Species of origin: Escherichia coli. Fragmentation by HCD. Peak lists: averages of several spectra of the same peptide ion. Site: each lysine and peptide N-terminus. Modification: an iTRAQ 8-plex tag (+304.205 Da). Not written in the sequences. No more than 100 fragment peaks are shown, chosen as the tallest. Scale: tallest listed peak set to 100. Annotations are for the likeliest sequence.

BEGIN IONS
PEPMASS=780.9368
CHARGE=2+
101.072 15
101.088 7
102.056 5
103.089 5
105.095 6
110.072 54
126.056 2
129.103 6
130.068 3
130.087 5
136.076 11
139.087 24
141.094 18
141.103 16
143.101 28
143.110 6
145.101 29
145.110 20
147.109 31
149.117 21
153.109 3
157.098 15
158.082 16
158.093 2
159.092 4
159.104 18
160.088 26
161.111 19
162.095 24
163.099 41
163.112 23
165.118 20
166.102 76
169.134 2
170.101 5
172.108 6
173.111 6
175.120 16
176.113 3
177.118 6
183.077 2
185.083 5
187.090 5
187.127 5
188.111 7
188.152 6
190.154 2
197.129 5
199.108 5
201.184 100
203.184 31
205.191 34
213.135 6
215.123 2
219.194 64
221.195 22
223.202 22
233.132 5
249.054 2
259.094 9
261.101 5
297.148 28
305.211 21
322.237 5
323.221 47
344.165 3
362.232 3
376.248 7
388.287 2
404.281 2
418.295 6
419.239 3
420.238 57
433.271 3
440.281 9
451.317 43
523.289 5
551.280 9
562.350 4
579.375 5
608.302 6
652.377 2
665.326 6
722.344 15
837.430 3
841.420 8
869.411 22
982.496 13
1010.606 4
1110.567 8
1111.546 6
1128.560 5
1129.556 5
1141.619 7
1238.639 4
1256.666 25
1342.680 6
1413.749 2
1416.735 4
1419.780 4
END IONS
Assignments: 101.072 [immonium Q] | 305.211 [whole tag] | 420.238 [b1] | 451.317 [y1] | 523.289 [a2] | 551.280 [b2] | 562.350 [y2-NH3] | 579.375 [y2] | 608.302 [b3] | 665.326 [b4] | 722.344 [b5] | 841.420 [a6] | 869.411 [b6] | 982.496 [b7] | 1010.606 [y7] | 1110.567 [b8] | 1141.619 [y8]
Peptide call: DMGGGFLQK
Posterior probability: 99%
PTMs: only the fixed ones
Elemental formula: C55[13C]14H113N17[15N]2O19S
Share of listed intensity explained: 18%
Protein: PTS system mannose-specific EIID component (manZ, P69805)
Location: 179-187
Residues the ladder does not order: none